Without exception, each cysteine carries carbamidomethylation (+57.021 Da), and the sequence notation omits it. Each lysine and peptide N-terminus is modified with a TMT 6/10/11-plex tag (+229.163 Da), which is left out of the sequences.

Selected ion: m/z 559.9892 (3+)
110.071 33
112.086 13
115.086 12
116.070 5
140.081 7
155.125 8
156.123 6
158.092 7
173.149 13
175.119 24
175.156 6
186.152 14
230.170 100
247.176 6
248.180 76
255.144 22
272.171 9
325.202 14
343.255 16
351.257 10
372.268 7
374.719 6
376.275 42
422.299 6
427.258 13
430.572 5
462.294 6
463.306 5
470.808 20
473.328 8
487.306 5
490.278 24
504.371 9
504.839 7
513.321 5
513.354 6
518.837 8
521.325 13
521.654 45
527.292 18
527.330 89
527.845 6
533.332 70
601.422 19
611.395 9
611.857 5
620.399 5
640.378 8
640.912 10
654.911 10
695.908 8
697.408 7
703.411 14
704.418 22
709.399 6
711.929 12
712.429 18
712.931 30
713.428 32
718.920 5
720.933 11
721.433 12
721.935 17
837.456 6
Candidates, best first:
* KRQS(+79.97)LPASPR: 99%
Molecular formula: C64[13C]8H127N20[15N]2O21P | Calculated mass: 1676.9493 Da | Protein match: MAP7 domain-containing protein 1 (MAP7D1, Q3KQU3) | Location: 439-448 | Organism: Homo sapiens | Neutral mass: 1676.946 Da
Identified fragments: 112.09 is immonium R-NH3; 158.09 is y1-NH3; 175.12 is y1; 230.17 is tag ion; 255.14 is y2-NH3; 272.17 is y2; 372.27 is b2^2; 470.81 is b4-H3PO4^2; 527.29 is y5; 527.33 is precursor-H3PO4^3; 611.40 is b7-H3PO4^2; 640.38 is y6; 654.91 is b8-H3PO4^2; 709.40 is y7-H3PO4; 837.46 is y8-H3PO4

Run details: Sample origin: Homo sapiens. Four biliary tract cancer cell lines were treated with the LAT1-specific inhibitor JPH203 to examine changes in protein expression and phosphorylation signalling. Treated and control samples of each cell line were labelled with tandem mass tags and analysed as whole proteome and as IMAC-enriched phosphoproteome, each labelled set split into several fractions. Recorded for this sample: strain: HuCCT1; material: biliary tract cancer cells; extract: IMAC phosphopeptide enrichment. The protein sample was treated with trypsin for digestion. Spectra from Q Exactive.